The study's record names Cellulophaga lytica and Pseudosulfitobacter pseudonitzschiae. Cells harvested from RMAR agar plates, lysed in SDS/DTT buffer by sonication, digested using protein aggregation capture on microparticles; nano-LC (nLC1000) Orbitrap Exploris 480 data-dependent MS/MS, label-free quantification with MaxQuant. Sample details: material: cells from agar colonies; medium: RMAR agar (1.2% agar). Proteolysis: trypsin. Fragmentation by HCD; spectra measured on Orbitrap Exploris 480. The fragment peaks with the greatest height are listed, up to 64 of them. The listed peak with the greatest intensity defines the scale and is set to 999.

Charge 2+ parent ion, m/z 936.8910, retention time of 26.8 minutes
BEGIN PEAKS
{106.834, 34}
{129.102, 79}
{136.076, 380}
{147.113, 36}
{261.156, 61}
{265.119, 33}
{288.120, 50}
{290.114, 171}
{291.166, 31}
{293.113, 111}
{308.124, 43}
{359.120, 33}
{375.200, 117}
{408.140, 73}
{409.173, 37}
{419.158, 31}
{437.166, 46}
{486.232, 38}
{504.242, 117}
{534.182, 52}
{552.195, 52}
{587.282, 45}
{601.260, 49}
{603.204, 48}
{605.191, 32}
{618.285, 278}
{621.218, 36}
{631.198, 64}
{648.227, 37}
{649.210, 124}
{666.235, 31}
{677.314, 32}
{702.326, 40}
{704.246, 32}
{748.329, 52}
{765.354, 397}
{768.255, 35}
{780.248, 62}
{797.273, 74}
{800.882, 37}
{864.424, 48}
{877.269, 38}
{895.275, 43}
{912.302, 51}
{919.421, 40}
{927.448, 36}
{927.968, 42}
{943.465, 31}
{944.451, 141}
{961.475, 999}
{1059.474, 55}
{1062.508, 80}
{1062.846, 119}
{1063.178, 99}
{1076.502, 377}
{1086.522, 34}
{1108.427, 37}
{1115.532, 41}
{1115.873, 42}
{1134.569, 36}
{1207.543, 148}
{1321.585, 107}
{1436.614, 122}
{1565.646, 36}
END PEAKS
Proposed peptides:
- GSYEDNMDPVFNENNK [very strong]
PTMs: none | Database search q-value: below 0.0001 | From protein: Putative membrane protein (Celly_3259, F0RF60) | Position in protein: 137-152 | Residues the ladder does not order: G1-Y3
Peak identities:
BEGIN PEAKS
{106.834, 34} (unknown)
{129.102, 79} (y1-18)
{136.076, 380} (imm Y)
{147.113, 36} (y1)
{261.156, 61} (y2)
{265.119, 33} (internal-YE-28)
{288.120, 50} (unknown)
{290.114, 171} (b3-18)
{291.166, 31} (unknown)
{293.113, 111} (internal-YE)
{308.124, 43} (b3)
{359.120, 33} (internal-EDN)
{375.200, 117} (y3)
{408.140, 73} (internal-YED)
{409.173, 37} (a4)
{419.158, 31} (b4-18)
{437.166, 46} (b4)
{486.232, 38} (y4-18)
{504.242, 117} (y4)
{534.182, 52} (b5-18)
{552.195, 52} (b5)
{587.282, 45} (internal-PVFNE)
{601.260, 49} (y5-17)
{603.204, 48} (unknown)
{605.191, 32} (unknown)
{618.285, 278} (y5)
{621.218, 36} (unknown)
{631.198, 64} (unknown)
{648.227, 37} (b6-18)
{649.210, 124} (b6-17)
{666.235, 31} (b6)
{677.314, 32} (unknown)
{702.326, 40} (unknown)
{704.246, 32} (unknown)
{748.329, 52} (y6-17)
{765.354, 397} (y6)
{768.255, 35} (unknown)
{780.248, 62} (b7-17)
{797.273, 74} (b7)
{800.882, 37} (unknown)
{864.424, 48} (y7)
{877.269, 38} (unknown)
{895.275, 43} (b8-17)
{912.302, 51} (b8)
{919.421, 40} (unknown)
{927.448, 36} (unknown)
{927.968, 42} (unknown)
{943.465, 31} (y8-18)
{944.451, 141} (y8-17)
{961.475, 999} (y8)
{1059.474, 55} (y9-17)
{1062.508, 80} (unknown)
{1062.846, 119} (unknown)
{1063.178, 99} (unknown)
{1076.502, 377} (y9)
{1086.522, 34} (unknown)
{1108.427, 37} (b10)
{1115.532, 41} (unknown)
{1115.873, 42} (unknown)
{1134.569, 36} (unknown)
{1207.543, 148} (y10)
{1321.585, 107} (y11)
{1436.614, 122} (y12)
{1565.646, 36} (y13)
END PEAKS